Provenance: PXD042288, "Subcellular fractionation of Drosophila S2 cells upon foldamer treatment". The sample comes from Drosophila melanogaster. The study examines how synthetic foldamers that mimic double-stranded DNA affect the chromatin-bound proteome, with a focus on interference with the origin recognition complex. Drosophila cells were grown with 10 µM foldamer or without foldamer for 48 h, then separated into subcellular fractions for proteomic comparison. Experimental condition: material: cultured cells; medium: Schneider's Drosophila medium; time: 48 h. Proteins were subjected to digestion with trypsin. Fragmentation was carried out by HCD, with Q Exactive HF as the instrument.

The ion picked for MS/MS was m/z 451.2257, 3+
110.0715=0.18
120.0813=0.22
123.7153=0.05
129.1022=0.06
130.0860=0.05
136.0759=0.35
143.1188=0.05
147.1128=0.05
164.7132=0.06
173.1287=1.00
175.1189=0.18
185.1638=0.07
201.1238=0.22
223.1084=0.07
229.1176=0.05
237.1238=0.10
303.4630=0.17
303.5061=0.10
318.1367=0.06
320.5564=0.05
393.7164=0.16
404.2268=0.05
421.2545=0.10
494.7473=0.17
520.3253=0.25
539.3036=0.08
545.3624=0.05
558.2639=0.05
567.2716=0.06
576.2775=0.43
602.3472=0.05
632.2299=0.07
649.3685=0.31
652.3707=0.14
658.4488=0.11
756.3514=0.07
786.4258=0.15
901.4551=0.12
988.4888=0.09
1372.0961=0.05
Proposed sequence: SLYSDHEVFVR (99%)
PTMs: none
Calculated monoisotopic mass: 1350.6568 Da
Error: -1.1 ppm
Explained intensity: 72%
Bond coverage: 8 of 10
From protein: Heat shock protein 75 kDa, mitochondrial (Trap1, A1Z6L9)
Residues: 82-92
Protein's organism: Drosophila melanogaster
Fragment annotation:
imm H	110.0715
imm F	120.0813
imm Y	136.0759
a2	173.1287
y1	175.1189
b2	201.1238
int. EV	229.1176
y6^2	393.7164
y3-NH3	404.2268
y3	421.2545
y8^2	494.7473
y4	520.3253
y9-H2O^2	567.2716
y9^2	576.2775
y5	649.3685
y6	786.4258
y7	901.4551
y8	988.4888